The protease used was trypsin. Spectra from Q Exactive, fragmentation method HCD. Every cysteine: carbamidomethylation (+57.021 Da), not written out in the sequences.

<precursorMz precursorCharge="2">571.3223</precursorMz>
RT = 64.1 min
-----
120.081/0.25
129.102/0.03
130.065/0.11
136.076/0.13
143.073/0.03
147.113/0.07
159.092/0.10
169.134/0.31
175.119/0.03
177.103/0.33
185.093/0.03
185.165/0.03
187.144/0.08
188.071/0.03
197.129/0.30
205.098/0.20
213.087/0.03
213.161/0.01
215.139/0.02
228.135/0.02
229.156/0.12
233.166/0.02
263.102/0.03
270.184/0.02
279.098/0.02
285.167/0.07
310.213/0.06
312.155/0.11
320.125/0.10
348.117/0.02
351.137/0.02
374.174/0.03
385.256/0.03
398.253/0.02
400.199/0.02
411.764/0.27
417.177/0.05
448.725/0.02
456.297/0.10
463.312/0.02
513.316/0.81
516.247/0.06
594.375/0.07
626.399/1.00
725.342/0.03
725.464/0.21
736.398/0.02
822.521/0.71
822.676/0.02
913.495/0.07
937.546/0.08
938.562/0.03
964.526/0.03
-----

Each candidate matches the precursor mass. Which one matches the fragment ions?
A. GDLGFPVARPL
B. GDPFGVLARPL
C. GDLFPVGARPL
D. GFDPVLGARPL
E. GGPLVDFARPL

(D)

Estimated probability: 0.99
Explained peaks:
229.156 → y2+
385.256 → y3+
456.297 → y4+
513.316 → y5+
626.399 → y6+
725.464 → y7+
822.521 → y8+
411.764 → y8++
937.546 → y9+
205.098 → b2+
320.125 → b3+
417.177 → b4+
516.247 → b5+
913.495 → b9+
177.103 → a2+
169.134 → int(PV-CO)
185.093 → int(DP-CO)
185.165 → int(VL-CO)
197.129 → int(PV)
213.087 → int(DP)
213.161 → int(VL)
263.102 → int(FD)
270.184 → int(VLG)
285.167 → int(GAR)
310.213 → int(PVL)
312.155 → int(DPV)
398.253 → int(LGAR)
594.375 → int(PVLGAR)
120.081 → imm F